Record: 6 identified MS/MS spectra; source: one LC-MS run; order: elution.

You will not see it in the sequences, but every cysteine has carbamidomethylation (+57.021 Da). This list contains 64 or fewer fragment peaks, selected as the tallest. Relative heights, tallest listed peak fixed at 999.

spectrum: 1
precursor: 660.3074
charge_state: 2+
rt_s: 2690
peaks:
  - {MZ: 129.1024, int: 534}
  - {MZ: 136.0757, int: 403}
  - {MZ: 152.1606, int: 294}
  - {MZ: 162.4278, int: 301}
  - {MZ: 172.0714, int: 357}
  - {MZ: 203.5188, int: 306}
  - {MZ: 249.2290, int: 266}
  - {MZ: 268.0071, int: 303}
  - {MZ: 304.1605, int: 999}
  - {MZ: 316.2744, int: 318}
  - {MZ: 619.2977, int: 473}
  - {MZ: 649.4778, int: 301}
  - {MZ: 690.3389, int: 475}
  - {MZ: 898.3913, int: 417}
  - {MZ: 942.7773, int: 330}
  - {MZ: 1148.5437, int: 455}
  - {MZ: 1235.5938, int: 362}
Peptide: GNTDEIATVDER
Reliability: 90%
Could also be: none close
PTMs: none | Explained intensity: 40% | From protein: NADH dehydrogenase [ubiquinone] 1 alpha subcomplex subunit 10, mitochondrial (nuo-4, Q21233) | Organism: Caenorhabditis elegans | Observed mass: 1318.600 Da
Assignments: 172.0714 b2+, 304.1605 y2+, 619.2977 y5+, 690.3389 y6+, 1148.5437 y10+

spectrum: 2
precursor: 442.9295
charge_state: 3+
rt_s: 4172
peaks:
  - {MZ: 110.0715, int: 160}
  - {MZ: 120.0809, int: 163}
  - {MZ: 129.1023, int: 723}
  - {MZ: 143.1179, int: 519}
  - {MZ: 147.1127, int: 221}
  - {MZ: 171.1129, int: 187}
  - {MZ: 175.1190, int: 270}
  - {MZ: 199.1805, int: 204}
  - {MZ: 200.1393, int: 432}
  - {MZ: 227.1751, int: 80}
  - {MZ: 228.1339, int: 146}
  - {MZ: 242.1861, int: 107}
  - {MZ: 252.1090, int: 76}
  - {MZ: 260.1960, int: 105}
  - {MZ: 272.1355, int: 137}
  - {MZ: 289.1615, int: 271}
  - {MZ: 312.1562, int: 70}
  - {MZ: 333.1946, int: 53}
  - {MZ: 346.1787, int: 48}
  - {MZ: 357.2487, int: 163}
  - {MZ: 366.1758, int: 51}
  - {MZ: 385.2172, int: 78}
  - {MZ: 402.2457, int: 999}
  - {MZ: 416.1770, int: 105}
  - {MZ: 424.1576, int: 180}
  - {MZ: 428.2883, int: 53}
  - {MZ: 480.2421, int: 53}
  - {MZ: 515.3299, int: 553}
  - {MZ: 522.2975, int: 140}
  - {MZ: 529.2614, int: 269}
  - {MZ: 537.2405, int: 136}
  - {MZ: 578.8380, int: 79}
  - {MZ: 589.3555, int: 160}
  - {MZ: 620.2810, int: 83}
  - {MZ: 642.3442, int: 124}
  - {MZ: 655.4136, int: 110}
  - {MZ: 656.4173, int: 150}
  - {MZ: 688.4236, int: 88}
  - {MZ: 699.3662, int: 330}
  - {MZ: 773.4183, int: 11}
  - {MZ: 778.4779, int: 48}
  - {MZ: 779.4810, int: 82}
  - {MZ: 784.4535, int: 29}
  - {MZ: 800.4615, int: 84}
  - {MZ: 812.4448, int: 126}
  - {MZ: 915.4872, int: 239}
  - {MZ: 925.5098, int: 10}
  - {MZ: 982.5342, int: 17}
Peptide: AVIKDGDILLNR
Reliability: 99%
Could also be: none close
PTMs: none | Explained intensity: 60% | From protein: 26S proteasome non-ATPase regulatory subunit 6 (rpn-7, Q20585) | Organism: Caenorhabditis elegans | Observed mass: 1325.767 Da
Assignments: 143.1179 a2+, 171.1129 b2+, 175.1190 y1+, 199.1805 internal IL-CO, 200.1393 internal LN-CO, 227.1751 internal IL, 228.1339 internal LN, 242.1861 internal IK, 272.1355 y2-NH3+, 289.1615 y2+, 385.2172 y3-NH3+, 402.2457 y3+, 416.1770 internal KDGD, 515.3299 y4+, 522.2975 y9++, 578.8380 y10++, 699.3662 b7+, 784.4535 a8+, 800.4615 y7+, 812.4448 b8+, 915.4872 y8+

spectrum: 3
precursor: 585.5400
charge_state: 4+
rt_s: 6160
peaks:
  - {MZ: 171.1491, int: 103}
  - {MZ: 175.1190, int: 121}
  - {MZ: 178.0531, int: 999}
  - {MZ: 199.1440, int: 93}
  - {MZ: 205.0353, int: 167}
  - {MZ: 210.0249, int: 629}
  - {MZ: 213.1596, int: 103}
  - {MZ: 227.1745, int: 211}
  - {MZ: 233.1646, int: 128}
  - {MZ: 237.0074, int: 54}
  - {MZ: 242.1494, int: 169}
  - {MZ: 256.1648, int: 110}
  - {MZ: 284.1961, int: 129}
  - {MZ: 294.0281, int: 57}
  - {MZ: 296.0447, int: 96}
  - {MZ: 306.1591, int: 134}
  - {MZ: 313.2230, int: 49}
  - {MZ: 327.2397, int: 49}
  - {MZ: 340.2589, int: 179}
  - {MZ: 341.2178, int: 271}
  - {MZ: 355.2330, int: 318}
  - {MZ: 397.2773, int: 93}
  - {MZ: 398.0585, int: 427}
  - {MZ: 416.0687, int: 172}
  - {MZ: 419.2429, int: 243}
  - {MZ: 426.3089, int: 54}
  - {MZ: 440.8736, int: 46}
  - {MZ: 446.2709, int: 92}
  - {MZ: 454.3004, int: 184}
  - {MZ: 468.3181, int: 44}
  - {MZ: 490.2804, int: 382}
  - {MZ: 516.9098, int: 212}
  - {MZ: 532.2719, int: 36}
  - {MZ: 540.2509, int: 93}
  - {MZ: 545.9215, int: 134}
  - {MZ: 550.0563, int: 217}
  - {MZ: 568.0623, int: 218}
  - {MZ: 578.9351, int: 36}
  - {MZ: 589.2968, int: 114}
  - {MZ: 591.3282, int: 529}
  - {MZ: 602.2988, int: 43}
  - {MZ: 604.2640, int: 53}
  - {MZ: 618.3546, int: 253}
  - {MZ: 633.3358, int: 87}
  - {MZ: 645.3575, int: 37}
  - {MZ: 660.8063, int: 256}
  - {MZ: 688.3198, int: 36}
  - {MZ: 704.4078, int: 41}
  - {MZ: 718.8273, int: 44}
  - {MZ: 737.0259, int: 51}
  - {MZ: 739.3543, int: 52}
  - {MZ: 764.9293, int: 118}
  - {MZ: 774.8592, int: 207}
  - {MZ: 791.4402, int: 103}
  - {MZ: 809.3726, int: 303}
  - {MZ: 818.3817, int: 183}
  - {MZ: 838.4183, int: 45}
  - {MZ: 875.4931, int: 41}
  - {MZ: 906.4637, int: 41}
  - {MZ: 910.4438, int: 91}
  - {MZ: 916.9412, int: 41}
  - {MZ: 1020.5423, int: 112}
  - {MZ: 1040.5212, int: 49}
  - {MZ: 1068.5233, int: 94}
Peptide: IFERDHGNVHDLDSLTALMR
Reliability: 90%
Could also be: none close
PTMs: none | Explained intensity: 32% | From protein: Putative phospholipase B-like 2 (F09B12.3, O62146) | Organism: Caenorhabditis elegans | Observed mass: 2338.131 Da
Assignments: 175.1190 y1+, 233.1646 a2+, 306.1591 y2+, 419.2429 y3+, 440.8736 b11+++, 490.2804 y4+, 516.9098 b13+++, 545.9215 b14+++, 591.3282 y5+, 660.8063 b11++, 704.4078 y6+, 774.8592 b13++, 791.4402 y7+, 809.3726 b14-H2O++, 818.3817 b14++, 906.4637 y8+, 1040.5212 a9+, 1068.5233 b9+

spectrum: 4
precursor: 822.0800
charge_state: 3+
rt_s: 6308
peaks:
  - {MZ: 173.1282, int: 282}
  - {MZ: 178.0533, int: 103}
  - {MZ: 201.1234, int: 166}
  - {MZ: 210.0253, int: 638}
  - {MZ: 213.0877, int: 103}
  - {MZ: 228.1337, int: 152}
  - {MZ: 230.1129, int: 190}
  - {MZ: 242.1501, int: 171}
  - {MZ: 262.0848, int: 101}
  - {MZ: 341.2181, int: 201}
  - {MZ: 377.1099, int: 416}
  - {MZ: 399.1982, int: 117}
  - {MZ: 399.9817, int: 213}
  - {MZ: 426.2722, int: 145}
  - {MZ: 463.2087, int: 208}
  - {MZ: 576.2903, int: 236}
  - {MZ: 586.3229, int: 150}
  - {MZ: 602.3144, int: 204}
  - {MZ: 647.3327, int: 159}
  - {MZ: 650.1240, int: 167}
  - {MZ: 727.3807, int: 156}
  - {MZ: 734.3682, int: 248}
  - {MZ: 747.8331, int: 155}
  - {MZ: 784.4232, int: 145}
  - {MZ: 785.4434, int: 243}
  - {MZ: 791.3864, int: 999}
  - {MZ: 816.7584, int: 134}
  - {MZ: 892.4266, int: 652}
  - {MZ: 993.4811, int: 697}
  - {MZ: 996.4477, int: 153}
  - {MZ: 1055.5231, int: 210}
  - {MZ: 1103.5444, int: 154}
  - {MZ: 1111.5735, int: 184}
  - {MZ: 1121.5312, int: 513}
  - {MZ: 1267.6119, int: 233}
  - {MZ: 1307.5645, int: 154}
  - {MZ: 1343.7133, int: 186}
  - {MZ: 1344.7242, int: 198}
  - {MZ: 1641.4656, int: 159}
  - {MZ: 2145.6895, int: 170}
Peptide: SLDDLKLSQETIQTTGSAIQCR
Reliability: 90%
Could also be: none close
PTMs: only the fixed ones | Explained intensity: 57% | From protein: Pyruvate carboxylase 1 (pyc-1, O17732) | Organism: Caenorhabditis elegans | Observed mass: 2463.218 Da
Assignments: 173.1282 a2+, 201.1234 b2+, 230.1129 internal QT, 242.1501 internal IQ, 463.2087 y3+, 576.2903 y4+, 647.3327 y5+, 727.3807 b13-H2O++, 734.3682 y6+, 785.4434 b7+, 791.3864 y7+, 892.4266 y8+, 993.4811 y9+, 1103.5444 y10-H2O+, 1111.5735 b10-H2O+, 1121.5312 y10+, 1343.7133 b12+, 1344.7242 b12+ M+1

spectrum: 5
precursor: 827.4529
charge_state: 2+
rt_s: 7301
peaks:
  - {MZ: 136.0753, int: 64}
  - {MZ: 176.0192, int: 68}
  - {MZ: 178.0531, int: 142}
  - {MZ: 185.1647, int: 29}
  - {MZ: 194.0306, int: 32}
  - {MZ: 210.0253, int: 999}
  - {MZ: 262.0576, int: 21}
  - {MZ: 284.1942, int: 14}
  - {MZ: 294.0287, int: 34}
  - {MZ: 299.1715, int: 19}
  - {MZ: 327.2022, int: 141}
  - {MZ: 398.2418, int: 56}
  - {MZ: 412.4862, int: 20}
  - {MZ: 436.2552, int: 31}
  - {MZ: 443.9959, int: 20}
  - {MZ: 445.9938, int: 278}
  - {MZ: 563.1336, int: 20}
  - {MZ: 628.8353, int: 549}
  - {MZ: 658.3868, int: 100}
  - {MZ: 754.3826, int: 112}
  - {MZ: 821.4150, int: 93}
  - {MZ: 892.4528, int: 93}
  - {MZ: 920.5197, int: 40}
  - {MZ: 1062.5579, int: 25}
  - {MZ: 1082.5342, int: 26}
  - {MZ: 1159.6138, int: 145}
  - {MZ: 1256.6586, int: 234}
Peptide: VLNAPPGLAPISFSDR
Reliability: 90%
Could also be: none close
PTMs: none | Explained intensity: 42% | From protein: Alanine--glyoxylate aminotransferase (agxt-1, Q94055) | Organism: Caenorhabditis elegans | Observed mass: 1652.891 Da
Assignments: 185.1647 a2+, 299.1715 internal LNA, 327.2022 b3+, 398.2418 b4+, 436.2552 internal PPGLA, 628.8353 y12++, 821.4150 y7+, 892.4528 y8+, 1062.5579 y10+, 1159.6138 y11+, 1256.6586 y12+

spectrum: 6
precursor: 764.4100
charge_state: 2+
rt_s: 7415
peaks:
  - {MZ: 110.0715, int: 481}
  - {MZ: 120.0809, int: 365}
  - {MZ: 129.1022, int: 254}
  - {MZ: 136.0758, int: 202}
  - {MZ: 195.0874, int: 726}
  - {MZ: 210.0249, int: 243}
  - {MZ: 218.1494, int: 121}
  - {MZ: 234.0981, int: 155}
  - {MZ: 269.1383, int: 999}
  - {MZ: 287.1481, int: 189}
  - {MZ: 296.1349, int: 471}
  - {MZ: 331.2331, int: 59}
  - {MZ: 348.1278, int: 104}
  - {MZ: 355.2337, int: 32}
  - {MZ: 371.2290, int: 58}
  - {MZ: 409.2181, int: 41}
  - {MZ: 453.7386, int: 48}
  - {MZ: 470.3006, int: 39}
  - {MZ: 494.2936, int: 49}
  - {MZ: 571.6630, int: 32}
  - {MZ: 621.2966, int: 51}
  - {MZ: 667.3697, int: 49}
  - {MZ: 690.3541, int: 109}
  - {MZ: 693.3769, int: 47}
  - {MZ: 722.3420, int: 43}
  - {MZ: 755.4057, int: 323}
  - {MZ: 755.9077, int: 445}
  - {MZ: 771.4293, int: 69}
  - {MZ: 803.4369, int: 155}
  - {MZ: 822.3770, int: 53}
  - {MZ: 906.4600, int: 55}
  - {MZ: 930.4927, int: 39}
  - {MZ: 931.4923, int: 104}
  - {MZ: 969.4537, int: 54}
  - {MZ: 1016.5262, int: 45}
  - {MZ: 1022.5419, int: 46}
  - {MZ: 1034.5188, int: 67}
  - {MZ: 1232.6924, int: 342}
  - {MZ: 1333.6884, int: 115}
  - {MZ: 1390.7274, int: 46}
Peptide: HGTPIDTLAQYLAK
Reliability: 99%
Could also be: none close
PTMs: none | Explained intensity: 57% | From protein: Saccharopine dehydrogenase (aass-1, U4PFH6) | Organism: Caenorhabditis elegans | Observed mass: 1526.805 Da
Assignments: 110.0715 imm(H), 129.1022 y1-H2O+, 136.0758 imm(Y), 195.0874 b2+, 218.1494 y2+, 296.1349 b3+, 331.2331 y3+, 409.2181 b8-H2O++, 453.7386 b9++, 494.2936 y4+, 621.2966 b6+, 667.3697 y12++, 722.3420 b7+, 755.4057 prec-H2O++, 755.9077 prec-NH3++, 906.4600 b9+, 1016.5262 b10-H2O+, 1022.5419 y9+, 1034.5188 b10+, 1232.6924 y11+

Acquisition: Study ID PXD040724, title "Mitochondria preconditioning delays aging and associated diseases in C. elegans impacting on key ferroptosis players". The biological source of the sample is Caenorhabditis elegans. Sample conditions: material: whole worms; extract: tryptic digest of worm lysate. Proteolysis: trypsin. Acquisition was done on Q Exactive.